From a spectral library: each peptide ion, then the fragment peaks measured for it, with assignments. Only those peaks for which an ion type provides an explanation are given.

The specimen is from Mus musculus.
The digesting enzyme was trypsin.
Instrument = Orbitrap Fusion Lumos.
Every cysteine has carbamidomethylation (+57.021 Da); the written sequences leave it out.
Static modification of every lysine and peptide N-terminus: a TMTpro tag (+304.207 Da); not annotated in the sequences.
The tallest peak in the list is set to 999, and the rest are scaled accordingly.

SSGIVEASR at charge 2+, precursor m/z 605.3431
102.06 77 immonium E
112.09 152 immonium R-NH3
158.09 292 y1-NH3
175.12 774 y1
245.12 247 y2-NH3
258.15 103 SGI internal
262.15 104 y2
300.16 60 VEA internal
305.22 157 whole tag
315.18 80 y3-H2O
316.16 108 y3-NH3
333.19 707 y3
445.21 62 y4-NH3
462.23 142 y4
536.30 426 b3
561.30 105 y5
596.34 107 precursor-H2O^2
621.39 235 a4
649.39 999 b4
674.39 57 y6
731.41 187 y7
748.45 419 b5
818.44 223 y8
877.49 300 b6
948.54 76 b7
Est. probability: 99%

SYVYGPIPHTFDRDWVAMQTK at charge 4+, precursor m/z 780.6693
101.07 82 immonium Q
104.05 102 immonium M
110.07 216 immonium H
120.08 41 immonium F
136.08 593 immonium Y
155.08 118 GP internal
159.09 57 immonium W
207.13 93 PH-CO internal
235.12 301 PH internal
260.11 42 MQ internal
305.22 112 whole tag
331.71 44 y3-H2O^2
392.25 170 b1
451.32 343 y1
527.32 91 a2
537.31 53 b2-H2O
552.37 274 y2
555.31 503 b2
626.39 163 a3
654.38 874 b3
663.41 81 y3-NH3
680.43 133 y3
719.90 60 y9^2
789.45 66 a4
811.47 100 y4
817.45 280 b4
850.95 43 y11^2
874.47 999 b5
882.51 100 y5
901.47 127 y12^2
970.00 77 y13^2
1018.53 192 y14^2
1056.61 110 a7
1084.61 128 b7
Est. probability: 99%

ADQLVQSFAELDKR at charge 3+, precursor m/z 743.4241
102.06 401 immonium E
120.08 324 immonium F
175.12 587 y1
304.21 965 y2^2
357.18 252 DQL internal
376.25 197 b1
491.28 951 b2
607.43 999 y2
619.34 757 b3
732.42 797 b4
831.50 562 b5
959.56 192 b6
1028.56 265 b7-H2O
1269.72 344 y8
1380.76 241 y9-NH3
1496.84 352 y10
Est. probability: 99%

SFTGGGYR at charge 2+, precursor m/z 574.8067
112.09 206 immonium R-NH3
120.08 186 immonium F
136.08 620 immonium Y
158.09 339 y1-NH3
175.12 999 y1
273.12 80 TGGG internal
305.22 566 whole tag
321.16 140 y2-NH3
364.25 68 a1
392.25 116 b1
435.20 127 y4-NH3
492.22 96 y5-NH3
509.25 74 y5
593.27 99 y6-NH3
610.30 106 y6
640.35 72 b3
697.39 94 b4
754.39 90 b5
757.37 152 y7
811.44 269 b6
974.51 107 b7
Est. probability: 99%

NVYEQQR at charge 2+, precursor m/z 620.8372
101.07 295 immonium Q
112.09 191 immonium R-NH3
136.08 619 immonium Y
158.09 266 y1-NH3
175.12 999 y1
286.15 287 y2-NH3
303.18 191 y2
305.22 291 whole tag
414.21 202 y3-NH3
419.26 637 b1
431.24 583 y3
490.34 213 a2
518.33 866 b2
560.28 156 y4
681.39 543 b3
706.32 105 y5-NH3
723.34 326 y5
810.44 421 b4
822.41 189 y6
938.50 155 b5
Est. probability: 99%